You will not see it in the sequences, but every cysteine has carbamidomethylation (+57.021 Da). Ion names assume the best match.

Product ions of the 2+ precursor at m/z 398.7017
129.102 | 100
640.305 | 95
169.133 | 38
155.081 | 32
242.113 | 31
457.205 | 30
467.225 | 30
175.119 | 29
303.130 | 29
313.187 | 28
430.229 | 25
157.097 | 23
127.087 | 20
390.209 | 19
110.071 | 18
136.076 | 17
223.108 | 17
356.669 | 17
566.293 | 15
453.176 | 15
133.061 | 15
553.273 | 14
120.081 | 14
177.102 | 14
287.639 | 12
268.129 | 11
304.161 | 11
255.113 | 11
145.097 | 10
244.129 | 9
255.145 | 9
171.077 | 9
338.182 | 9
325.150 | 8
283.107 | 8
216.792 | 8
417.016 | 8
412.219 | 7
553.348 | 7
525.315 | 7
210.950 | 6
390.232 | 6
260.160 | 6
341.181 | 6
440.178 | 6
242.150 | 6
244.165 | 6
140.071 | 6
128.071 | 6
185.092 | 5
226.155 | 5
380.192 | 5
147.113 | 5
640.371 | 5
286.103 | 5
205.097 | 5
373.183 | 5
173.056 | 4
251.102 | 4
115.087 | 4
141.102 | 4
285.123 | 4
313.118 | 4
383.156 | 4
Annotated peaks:
- y1+ +R, 175.119
- y3+ +NT, 390.209
- y4+ +Y, 553.273
- y5+ +S, 640.305
- b2+ +GV, 157.097
- b3+ +S, 244.129
- y3-NH3+, 373.183
- a2+, 129.102
- imm(Y), 136.076
Ranking: {"GVSYNTR": 0.80, "other": 0.20}
Neutral mass: 795.389 Da

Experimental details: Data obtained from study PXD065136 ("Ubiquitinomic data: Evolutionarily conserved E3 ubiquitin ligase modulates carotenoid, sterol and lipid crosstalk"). Sample species: Phaffia rhodozyma. Sample conditions: strain: CBS 6938; genotype: wild type; material: cells; time: 12 h culture; extract: K-ε-GG ubiquitin remnant peptide enrichment. Digested with trypsin. How were the spectra acquired? On Q Exactive HF-X, using HCD.